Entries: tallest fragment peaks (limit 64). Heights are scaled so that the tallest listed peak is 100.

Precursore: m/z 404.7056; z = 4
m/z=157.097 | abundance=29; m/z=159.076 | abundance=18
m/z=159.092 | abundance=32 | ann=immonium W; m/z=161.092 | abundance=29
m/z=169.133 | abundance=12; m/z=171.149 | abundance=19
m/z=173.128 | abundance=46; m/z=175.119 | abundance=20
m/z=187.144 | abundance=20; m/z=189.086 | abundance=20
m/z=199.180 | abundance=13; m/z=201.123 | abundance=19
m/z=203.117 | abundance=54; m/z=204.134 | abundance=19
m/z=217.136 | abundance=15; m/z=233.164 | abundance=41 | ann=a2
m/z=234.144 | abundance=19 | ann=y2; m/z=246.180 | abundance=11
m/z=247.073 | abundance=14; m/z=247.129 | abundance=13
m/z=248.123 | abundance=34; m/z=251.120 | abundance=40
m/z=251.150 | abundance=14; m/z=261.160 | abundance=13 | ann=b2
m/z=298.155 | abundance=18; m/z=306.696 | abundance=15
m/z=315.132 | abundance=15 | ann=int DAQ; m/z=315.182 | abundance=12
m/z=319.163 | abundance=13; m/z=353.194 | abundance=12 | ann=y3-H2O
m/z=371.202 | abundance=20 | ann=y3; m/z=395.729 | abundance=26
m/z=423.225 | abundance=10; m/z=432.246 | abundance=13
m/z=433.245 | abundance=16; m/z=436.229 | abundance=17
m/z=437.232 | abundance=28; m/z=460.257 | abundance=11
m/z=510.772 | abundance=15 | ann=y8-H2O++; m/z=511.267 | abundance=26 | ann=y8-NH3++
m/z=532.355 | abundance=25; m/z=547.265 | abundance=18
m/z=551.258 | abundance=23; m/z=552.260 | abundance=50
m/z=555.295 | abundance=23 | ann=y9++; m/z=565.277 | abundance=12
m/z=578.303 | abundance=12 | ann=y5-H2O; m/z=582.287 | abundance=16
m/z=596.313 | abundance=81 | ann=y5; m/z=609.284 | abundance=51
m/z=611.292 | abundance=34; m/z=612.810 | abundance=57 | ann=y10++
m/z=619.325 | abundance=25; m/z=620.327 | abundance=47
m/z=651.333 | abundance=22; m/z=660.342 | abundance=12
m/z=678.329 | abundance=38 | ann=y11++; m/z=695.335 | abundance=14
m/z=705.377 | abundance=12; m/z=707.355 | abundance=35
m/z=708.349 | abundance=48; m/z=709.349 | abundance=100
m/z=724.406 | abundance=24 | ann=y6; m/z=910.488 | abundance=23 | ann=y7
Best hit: IFMDAQWKPQHSK (confidence 0.99)
Matched intensity: 28%; Cleavages seen: 8 of 12; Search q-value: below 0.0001; Source protein: UDP-glucuronosyltransferase (LOC100755423, G3IET7); Position in protein: 92-104; Taxon: Cricetulus griseus; Measured neutral mass: 1614.793 Da; Order not shown by the fragments: I1-F2, A5-Q6, P9-Q10, S12-K13

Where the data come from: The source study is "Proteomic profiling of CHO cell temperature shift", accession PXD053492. The sample comes from Cricetulus griseus. Recorded for this sample: strain: CHO-K1 (monoclonal antibody producing); material: cells; medium: SFM-II; treatment: temperature shift to 31 °C. Peptides were generated by digestion with trypsin. Instrument = Orbitrap Eclipse; fragmentation = HCD.